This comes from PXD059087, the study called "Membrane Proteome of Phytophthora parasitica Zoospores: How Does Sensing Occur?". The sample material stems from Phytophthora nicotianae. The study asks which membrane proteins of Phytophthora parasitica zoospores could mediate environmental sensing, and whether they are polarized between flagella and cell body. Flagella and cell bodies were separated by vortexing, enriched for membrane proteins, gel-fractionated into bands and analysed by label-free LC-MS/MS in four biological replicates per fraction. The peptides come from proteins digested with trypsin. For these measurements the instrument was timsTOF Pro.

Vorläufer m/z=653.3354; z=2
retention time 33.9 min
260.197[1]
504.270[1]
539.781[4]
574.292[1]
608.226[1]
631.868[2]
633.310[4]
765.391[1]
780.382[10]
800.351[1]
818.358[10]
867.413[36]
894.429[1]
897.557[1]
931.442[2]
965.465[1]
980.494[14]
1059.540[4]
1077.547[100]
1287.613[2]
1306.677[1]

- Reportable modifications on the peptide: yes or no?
  No, there is none to report.

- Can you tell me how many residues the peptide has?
  11 residues long.

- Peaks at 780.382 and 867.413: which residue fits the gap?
  The match is serine (S): gap 87.031, residue mass 87.032.

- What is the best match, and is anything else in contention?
  DLPLSFEEDIK, probability 99%

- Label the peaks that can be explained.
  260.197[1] y2
504.270[1] y4
539.781[4] unassigned
574.292[1] int PLSFE
608.226[1] unassigned
631.868[2] unassigned
633.310[4] y5
765.391[1] unassigned
780.382[10] y6
800.351[1] unassigned
818.358[10] unassigned
867.413[36] y7
894.429[1] unassigned
897.557[1] unassigned
931.442[2] b8
965.465[1] unassigned
980.494[14] y8
1059.540[4] y9-H2O
1077.547[100] y9
1287.613[2] unassigned
1306.677[1] unassigned

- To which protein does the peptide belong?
  Glutathione peroxidase (L917_00117, W2M4D6), residues 482 to 492; number of other genes with the same peptide: 4.

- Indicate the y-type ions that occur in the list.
  y2, y4, y5, y6, y7, y8 and y9.

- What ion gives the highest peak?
  The m/z 1077.547 peak is y9, meaning the last 9 residues (PLSFEEDIK), charge 1+.